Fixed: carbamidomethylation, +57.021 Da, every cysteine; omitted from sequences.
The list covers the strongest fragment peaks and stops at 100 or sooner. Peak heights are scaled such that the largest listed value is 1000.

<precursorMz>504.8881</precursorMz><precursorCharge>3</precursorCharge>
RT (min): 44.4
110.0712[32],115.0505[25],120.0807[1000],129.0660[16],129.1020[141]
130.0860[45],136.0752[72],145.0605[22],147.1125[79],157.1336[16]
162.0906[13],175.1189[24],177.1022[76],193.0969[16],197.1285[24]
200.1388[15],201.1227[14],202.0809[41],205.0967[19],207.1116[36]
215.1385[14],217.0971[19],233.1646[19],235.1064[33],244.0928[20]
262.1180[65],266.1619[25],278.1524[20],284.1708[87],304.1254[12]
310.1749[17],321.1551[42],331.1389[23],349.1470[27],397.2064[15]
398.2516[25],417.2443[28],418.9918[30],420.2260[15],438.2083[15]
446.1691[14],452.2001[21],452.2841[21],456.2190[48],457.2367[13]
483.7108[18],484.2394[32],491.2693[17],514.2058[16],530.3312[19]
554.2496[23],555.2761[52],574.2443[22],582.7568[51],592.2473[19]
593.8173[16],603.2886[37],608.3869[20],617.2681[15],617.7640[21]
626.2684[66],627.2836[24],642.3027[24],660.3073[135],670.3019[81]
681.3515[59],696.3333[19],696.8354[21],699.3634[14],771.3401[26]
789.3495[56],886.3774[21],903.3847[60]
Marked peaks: {"y1": 147.11, "y2": 284.17, "y4": 456.22, "y5": 603.29, "y6": 660.31, "y7": 789.35, "y8": 903.38, "y8++": 452.20, "y10++": 554.25, "y11++": 582.76, "y12++": 626.27, "b2": 115.05, "b3": 262.12, "b4": 349.15, "y1-H2O": 129.10, "y1-NH3": 130.09, "y2-H2O": 266.16, "y4-H2O": 438.21, "y6-H2O": 642.30, "y7-H2O": 771.34, "y8-NH3": 886.38, "y11-NH3++": 574.24, "y12-H2O++": 617.27, "y12-NH3++": 617.76, "b4-H2O": 331.14, "b7-H2O": 592.25, "a4": 321.16, "int. SG": 145.06, "int. GF-CO": 177.10, "int. SGG": 202.08, "int. GF": 205.10, "int. FS-CO": 207.11, "int. FS-H2O": 217.10, "int. FS": 235.11, "int. NE": 244.09, "imm H": 110.07, "imm F": 120.08}
Candidates:
* GGFSGGFNEGFGDHK 99%
Chemical formula: C67H89N19O22 | Error: -0.3 ppm | Intensity explained: 75% | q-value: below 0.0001 | Measured neutral mass: 1511.642 Da | Order not shown by the fragments: G6-F7, G12-D13
Looks chimeric with: QRIPITSNAIIER (3+), giving y1 175.12, b3 398.25, y3 417.24, y4 530.33, b5 608.39

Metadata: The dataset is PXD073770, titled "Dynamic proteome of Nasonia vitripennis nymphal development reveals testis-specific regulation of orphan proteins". The sample under study is from Nasonia vitripennis. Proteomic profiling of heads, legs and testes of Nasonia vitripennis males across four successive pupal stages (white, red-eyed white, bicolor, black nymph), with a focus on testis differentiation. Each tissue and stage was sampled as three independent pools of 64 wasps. Proteolysis: trypsin. Measured on Q Exactive HF.